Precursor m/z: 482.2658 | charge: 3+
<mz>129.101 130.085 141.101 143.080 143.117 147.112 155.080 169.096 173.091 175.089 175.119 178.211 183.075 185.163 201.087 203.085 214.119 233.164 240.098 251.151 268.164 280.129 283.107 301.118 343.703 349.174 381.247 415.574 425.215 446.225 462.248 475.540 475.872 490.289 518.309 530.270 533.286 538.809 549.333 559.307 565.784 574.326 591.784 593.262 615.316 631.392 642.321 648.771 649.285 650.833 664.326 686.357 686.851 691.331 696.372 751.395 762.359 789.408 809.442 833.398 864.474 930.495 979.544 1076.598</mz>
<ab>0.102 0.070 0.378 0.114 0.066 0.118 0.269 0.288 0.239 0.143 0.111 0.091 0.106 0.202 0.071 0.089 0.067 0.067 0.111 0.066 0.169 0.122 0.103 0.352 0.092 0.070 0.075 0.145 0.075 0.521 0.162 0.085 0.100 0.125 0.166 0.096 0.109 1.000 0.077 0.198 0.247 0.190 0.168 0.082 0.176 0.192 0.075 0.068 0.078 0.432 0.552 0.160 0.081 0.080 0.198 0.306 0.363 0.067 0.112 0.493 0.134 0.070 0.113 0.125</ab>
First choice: EAPAPGLLHLPSDK (confident, 99%)
PTMs: none; Chemical formula: C65H105N17O20; Monoisotopic mass: 1443.7722 Da; Mass error: +2.3 ppm; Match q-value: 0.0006; Observed mass: 1443.776 Da
Fragment ions: 147.112 [y1] | 349.174 [y3] | 175.089 [y3 2+] | 446.225 [y4] | 559.307 [y5] | 696.372 [y6] | 809.442 [y7] | 979.544 [y9] | 490.289 [y9 2+] | 1076.598 [y10] | 538.809 [y10 2+] | 574.326 [y11 2+] | 415.574 [y12 3+] | 201.087 [b2] | 129.101 [y1-H2O] | 130.085 [y1-NH3] | 183.075 [b2-H2O] | 280.129 [b3-H2O] | 173.091 [a2] | 268.164 [PGL internal] | 381.247 [PGLL internal] | 518.309 [PGLLH internal] | 631.392 [PGLLHL internal]

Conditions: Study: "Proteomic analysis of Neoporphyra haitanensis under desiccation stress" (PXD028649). Organism: Pyropia haitanensis. Recorded for this sample: material: thalli; treatment: hydrated (control). Peptides were produced with trypsin as the protease. Which instrument and fragmentation? Orbitrap Fusion Lumos and HCD.